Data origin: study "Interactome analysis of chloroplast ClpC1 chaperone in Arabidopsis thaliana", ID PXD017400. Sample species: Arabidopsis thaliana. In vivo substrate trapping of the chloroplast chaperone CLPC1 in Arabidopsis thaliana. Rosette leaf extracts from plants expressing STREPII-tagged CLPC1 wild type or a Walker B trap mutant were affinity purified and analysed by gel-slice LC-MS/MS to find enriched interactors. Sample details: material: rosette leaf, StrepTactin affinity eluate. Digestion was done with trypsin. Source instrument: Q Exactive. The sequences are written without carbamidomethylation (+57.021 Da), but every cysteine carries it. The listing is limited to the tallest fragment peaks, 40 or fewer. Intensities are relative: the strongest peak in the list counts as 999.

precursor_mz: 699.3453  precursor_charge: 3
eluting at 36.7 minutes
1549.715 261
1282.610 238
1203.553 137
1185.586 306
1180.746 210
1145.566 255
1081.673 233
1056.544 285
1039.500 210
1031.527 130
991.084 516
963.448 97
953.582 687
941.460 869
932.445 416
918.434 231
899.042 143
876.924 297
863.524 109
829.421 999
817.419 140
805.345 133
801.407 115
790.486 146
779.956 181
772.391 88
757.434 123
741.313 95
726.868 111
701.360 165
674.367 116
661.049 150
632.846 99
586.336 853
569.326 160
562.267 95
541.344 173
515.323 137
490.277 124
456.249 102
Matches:
1. TLEGGWGLHNIINENDWK 99%
Mods: none; Monoisotopic mass: 2095.0123 Da; Precursor mass error: +0.8 ppm; Bond coverage: 9 of 17; Measured neutral mass: 2095.014 Da
Marked peaks: y4 (562.267); y6 (805.345); y7 (918.434); y8 (1031.527); y9 (1145.566); y10 (1282.610); y12++ (726.868); y15++ (876.924); y16++ (941.460); y16-H2O++ (932.445)
Apparently also in the isolation window: VLENLGADPSNIR, 2+, precursor 699.38. Ions: b4 (456.249); y5 (586.336); y6 (701.360); y8 (829.421); y10 (1056.544); y11 (1185.586)